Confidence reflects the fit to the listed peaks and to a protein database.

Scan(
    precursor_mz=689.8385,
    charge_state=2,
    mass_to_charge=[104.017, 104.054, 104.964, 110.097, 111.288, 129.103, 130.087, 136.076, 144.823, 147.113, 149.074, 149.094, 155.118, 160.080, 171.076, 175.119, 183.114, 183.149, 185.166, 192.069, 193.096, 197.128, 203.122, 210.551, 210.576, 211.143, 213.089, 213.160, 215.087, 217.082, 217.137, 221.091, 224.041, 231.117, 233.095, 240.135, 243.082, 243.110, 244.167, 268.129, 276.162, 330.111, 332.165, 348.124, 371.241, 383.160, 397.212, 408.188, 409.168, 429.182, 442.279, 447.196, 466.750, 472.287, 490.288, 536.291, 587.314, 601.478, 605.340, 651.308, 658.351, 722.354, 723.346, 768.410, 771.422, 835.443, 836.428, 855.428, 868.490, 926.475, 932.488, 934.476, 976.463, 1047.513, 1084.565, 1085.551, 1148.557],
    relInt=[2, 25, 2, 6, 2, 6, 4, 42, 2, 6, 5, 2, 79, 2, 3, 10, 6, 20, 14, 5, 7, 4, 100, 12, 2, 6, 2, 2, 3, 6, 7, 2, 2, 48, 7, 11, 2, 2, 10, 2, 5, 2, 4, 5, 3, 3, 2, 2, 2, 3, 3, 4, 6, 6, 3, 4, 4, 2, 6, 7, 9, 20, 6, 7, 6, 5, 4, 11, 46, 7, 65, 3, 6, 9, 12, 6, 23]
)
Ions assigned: 104.054 immonium M; 175.119 y1; 183.149 internal-PI-28; 203.122 a2; 211.143 internal-PI; 213.089 internal-DP; 215.087 internal-MT-18; 217.082 internal-TD; 231.117 b2; 233.095 internal-MT; 276.162 y2; 330.111 internal-MTD-18; 332.165 b3; 348.124 internal-MTD; 371.241 y3-18; 397.212 internal-DPIA; 429.182 b4-18; 447.196 b4; 466.750 y8^2+; 472.287 y4-64; 536.291 y4; 587.314 y5-64; 651.308 y5; 658.351 y6-64; 722.354 y6; 835.443 y7; 868.490 y8-64; 932.488 y8; 1047.513 y9; 1084.565 y10-64; 1148.557 y10
First choice: VMTDPIADM[+15.9949]LTR, very strong, 99%
Modified residues: oxidation on M9
Chemical formula: C57H99N15O20S2
Theoretical neutral mass: 1377.6632 Da
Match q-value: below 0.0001
Organism: Bacillus subtilis
Residues whose order the peaks leave open: V1-M2, M9-L10

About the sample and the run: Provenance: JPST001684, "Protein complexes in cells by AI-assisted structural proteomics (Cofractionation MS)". The sample was prepared from Bacillus subtilis subsp. subtilis str. 168. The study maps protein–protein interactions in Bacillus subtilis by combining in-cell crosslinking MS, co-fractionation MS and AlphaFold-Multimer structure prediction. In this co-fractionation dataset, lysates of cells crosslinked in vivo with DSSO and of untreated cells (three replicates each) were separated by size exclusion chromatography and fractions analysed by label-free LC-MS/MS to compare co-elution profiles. Conditions of this sample: strain: 168. Digestion protease: trypsin. The instrument used was Q Exactive.